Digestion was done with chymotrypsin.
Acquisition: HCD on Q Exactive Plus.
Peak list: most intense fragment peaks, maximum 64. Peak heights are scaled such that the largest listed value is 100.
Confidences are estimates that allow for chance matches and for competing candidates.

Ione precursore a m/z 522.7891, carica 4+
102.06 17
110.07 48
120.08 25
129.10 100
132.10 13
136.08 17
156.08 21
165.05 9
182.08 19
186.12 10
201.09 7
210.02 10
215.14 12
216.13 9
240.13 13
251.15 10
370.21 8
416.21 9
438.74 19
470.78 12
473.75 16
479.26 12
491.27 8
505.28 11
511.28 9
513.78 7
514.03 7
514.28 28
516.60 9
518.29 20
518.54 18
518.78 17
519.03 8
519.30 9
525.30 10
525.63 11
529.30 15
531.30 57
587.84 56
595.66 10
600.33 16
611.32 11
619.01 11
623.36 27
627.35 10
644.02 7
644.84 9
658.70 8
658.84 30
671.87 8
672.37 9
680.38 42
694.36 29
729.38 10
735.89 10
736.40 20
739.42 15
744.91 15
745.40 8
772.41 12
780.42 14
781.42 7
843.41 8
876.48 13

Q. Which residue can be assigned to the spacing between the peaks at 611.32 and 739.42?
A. For a gap of 128.10, the match is lysine (K), with residue mass 128.09.

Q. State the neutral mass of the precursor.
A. Subtract 1.00728 from the m/z and multiply the result by 4: 2087.127 Da.

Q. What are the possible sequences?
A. ASKEIAENALGKHKERIGH
Confidence: 0.99

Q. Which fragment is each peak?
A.
- imm E, 102.06
- imm H, 110.07
- y1+, 156.08
- internal GK, 186.12
- internal AE, 201.09
- internal SK, 216.13
- y6++, 370.21
- b4+, 416.21
- y7++, 438.74
- b5-H2O+, 511.28
- b10++, 514.28
- prec-H2O++++, 518.29
- prec-NH3++++, 518.54
- prec-NH3++++ isotope, 518.78
- b5+, 529.30
- y9++, 531.30
- y10++, 587.84
- b6+, 600.33
- y5+, 611.32
- y11++, 623.36
- y17+++, 644.02
- y12-NH3++, 671.87
- y12-NH3++ isotope, 672.37
- y12++, 680.38
- b7+, 729.38
- y13-H2O++, 735.89
- y13-NH3++, 736.40
- y6+, 739.42
- y13++, 744.91
- y14++, 780.42
- b8+, 843.41
- y7+, 876.48

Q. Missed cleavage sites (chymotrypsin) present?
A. 1; cleavage was missed after L10.